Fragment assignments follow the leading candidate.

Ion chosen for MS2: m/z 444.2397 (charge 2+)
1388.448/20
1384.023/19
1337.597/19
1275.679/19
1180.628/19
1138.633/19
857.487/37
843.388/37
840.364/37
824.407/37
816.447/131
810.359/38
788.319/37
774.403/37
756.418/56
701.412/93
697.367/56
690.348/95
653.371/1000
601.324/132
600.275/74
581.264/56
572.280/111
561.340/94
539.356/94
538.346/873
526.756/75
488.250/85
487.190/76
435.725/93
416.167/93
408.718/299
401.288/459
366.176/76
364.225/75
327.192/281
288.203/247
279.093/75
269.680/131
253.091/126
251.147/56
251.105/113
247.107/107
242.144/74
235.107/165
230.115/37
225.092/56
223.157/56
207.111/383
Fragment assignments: a2 (207.11) | b2 (235.11) | int DH (253.09) | y4++ (269.68) | y2 (288.20) | y5++ (327.19) | int DHI (366.18) | y3 (401.29) | y6++ (408.72) | parent-NH3++ (435.73) | b4 (487.19) | y4 (538.35) | a5 (572.28) | b5 (600.28) | y5 (653.37) | y6 (816.45)
Peptide: AYDHIIR
ID confidence: 0.55
Next best: AYHDIIR [0.20]; something unlisted [0.25]
The order of two neighbouring residues is in doubt.
Precursor neutral mass: 886.465 Da

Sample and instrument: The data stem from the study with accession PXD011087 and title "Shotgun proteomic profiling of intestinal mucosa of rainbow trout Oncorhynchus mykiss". Sample species: Oncorhynchus mykiss. The sample: material: posterior intestinal mucosa; treatment: mock exposure (sterile tryptic soya broth); time: 3 days post exposure; extract: FASP tryptic digest. Digestion protease: trypsin. The mass spectrometer used for acquisition was TripleTOF 5600.